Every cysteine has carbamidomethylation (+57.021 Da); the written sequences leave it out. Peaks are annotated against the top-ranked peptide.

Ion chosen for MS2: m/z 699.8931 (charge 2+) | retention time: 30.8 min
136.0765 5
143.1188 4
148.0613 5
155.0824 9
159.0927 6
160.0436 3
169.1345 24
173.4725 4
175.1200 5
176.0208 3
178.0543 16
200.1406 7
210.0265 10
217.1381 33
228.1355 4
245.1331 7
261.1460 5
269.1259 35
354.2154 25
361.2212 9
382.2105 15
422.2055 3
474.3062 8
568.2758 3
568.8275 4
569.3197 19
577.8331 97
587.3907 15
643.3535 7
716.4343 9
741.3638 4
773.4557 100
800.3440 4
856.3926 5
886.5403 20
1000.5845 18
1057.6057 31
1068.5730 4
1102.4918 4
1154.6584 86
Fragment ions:
- y7, 773.46
- y11^2, 577.83
- y11, 1154.66
- int(PGN), 269.13
- a2, 217.14
- y10, 1057.61
- y8, 886.54
- y11-17^2, 569.32
- y9, 1000.58
- int(PGNI), 382.21
- y5, 587.39
- int(PG), 155.08
- y6, 716.43
- y3, 361.22
- y4, 474.31
- int(NI-28), 200.14
- b2, 245.13
- y12^2, 643.35
- y1, 175.12
- y11-18^2, 568.83
- int(NI), 228.14
- int(PGNIGE), 568.28
Ranked matches:
1) IMPGNIGELLSVR | firm
Chemical formula: C61H107N17O18S; Theoretical neutral mass: 1397.7701 Da; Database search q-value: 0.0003; Source protein: Hypothetical (Diheme) protein (KsCSTR_07890, Q1PZE6); Neutral mass: 1397.772 Da; Order not shown by the fragments: S11-V12

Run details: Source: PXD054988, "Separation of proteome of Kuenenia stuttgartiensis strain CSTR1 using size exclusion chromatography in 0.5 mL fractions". Source species: Candidatus Kuenenia stuttgartensis. Recorded for this sample: run type: fraction series; strain: CSTR1; material: cell extract; extract: size exclusion fraction F3 (0.5 mL); fraction: F3. The protease here was trypsin. Fragmentation was carried out by HCD, with Orbitrap Fusion as the instrument.